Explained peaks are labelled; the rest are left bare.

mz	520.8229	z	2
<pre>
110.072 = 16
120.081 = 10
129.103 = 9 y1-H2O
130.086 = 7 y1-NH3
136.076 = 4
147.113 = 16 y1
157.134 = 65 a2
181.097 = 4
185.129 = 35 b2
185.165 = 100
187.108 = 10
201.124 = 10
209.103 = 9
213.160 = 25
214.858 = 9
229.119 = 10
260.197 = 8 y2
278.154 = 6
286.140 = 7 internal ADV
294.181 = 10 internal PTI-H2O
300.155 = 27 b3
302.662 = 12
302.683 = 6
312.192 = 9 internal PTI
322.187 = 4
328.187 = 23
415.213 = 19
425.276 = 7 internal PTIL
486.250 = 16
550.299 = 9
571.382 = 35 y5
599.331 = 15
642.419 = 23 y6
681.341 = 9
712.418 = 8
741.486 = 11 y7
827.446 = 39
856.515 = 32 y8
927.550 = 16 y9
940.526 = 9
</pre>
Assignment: LADVAPTILK (firm, 99%)
Modifications: none
Precursor error: +3.4 ppm
Bonds covered: 7 of 9
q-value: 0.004
Neutral mass: 1039.631 Da
Order not shown by the fragments: P6-I8

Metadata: The protease used was trypsin. The mass spectrometer used was Q Exactive HF, with HCD as the fragmentation method.